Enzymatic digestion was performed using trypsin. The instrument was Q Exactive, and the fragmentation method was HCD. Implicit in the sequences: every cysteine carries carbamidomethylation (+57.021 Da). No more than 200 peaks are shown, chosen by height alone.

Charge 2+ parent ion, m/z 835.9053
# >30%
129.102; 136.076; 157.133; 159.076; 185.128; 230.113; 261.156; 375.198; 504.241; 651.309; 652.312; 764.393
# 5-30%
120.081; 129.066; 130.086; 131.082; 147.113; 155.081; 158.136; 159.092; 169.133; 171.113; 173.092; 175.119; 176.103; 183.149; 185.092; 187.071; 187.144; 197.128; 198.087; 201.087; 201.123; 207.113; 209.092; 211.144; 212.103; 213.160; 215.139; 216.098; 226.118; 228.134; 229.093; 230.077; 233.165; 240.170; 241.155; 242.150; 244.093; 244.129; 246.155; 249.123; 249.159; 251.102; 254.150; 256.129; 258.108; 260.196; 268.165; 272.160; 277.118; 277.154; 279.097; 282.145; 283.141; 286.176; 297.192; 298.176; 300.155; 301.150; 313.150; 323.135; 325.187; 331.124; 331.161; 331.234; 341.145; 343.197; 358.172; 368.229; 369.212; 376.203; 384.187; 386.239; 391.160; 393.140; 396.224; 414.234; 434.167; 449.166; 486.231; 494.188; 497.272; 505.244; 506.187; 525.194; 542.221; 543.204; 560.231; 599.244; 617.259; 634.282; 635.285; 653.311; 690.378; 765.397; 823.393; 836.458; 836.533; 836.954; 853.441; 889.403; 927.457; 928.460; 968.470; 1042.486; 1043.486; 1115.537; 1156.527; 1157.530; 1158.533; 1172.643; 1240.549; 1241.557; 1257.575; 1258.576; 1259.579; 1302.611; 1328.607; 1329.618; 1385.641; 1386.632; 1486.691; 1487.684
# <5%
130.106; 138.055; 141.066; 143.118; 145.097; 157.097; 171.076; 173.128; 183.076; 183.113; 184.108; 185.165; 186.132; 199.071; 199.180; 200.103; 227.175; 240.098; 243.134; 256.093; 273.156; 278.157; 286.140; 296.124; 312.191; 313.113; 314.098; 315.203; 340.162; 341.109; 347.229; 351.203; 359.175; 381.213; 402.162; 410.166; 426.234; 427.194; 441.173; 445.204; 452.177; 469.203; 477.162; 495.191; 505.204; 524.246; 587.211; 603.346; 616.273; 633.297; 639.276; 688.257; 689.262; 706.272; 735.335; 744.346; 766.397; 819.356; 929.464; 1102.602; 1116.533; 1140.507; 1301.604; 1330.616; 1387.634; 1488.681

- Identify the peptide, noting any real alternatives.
  ALTGATNDYIFENNK (0.99)

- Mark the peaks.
  120.081 immonium F | 129.066 GA internal | 129.102 y1-H2O+ | 130.086 y1-NH3+ | 130.106 y1-H2O+ 13C | 131.082 TG-CO internal | 136.076 immonium Y | 141.066 TG-H2O internal | 145.097 AT-CO internal | 147.113 y1+ | 155.081 AT-H2O internal | 157.133 a2+ | 158.136 a2+ 13C | 159.076 TG internal | 173.092 AT internal | 185.128 b2+ | 186.132 b2+ 13C | 187.144 LT-CO internal | 197.128 LT-H2O internal | 198.087 TN-H2O internal | 212.103 TGA-H2O internal | 215.139 LT internal | 216.098 TN internal | 229.093 NN internal | 230.077 ND internal | 230.113 TGA internal | 244.093 EN internal | 244.129 y2-NH3+ | 249.123 FE-CO internal | 249.159 YI-CO internal | 251.102 DY-CO internal | 254.150 LTG-H2O internal | 261.156 y2+ | 268.165 b3-H2O+ | 272.160 LTG internal | 277.118 FE internal | 277.154 YI internal | 278.157 YI internal 13C | 279.097 DY internal | 286.176 b3+ | 313.113 TND-H2O internal | 315.203 a4+ | 325.187 b4-H2O+ | 331.124 TND internal | 331.161 TGAT internal | 343.197 b4+ | 358.172 y3-NH3+ | 359.175 y3-NH3+ 13C | 375.198 y3+ | 376.203 y3+ 13C | 386.239 a5+ | 391.160 FEN internal | 393.140 NDY internal | 396.224 b5-H2O+ | 402.162 ATND internal | 414.234 b5+ | 486.231 y4-H2O+ | 494.188 TNDY internal | 495.191 TNDY internal 13C | 497.272 b6-H2O+ | 504.241 y4+ | 505.204 FENN internal | 505.244 y4+ 13C | 633.297 y5-H2O+ | 634.282 y5-NH3+ | 635.285 y5-NH3+ 13C | 651.309 y5+ | 652.312 y5+ 13C | 653.311 y5+ 13C2 | 735.335 y13-NH3++ | 744.346 b8+ | 764.393 y6+ | 765.397 y6+ 13C | 766.397 y6+ 13C2 | 889.403 b9-H2O+ | 927.457 y7+ | 928.460 y7+ 13C | 929.464 y7+ 13C2 | 1042.486 y8+ | 1043.486 y8+ 13C | 1156.527 y9+ | 1157.530 y9+ 13C | 1158.533 y9+ 13C2 | 1240.549 y10-NH3+ | 1241.557 y10-NH3+ 13C | 1257.575 y10+ | 1258.576 y10+ 13C | 1259.579 y10+ 13C2 | 1328.607 y11+ | 1329.618 y11+ 13C | 1330.616 y11+ 13C2 | 1385.641 y12+ | 1486.691 y13+ | 1487.684 y13+ 13C | 1488.681 y13+ 13C2

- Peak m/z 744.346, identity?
  At m/z 744.346 the ion is b8+, which denotes the first 8 residues (ALTGATND), charge 1+.

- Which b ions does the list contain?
  b2, b3, b4, b5 and b8.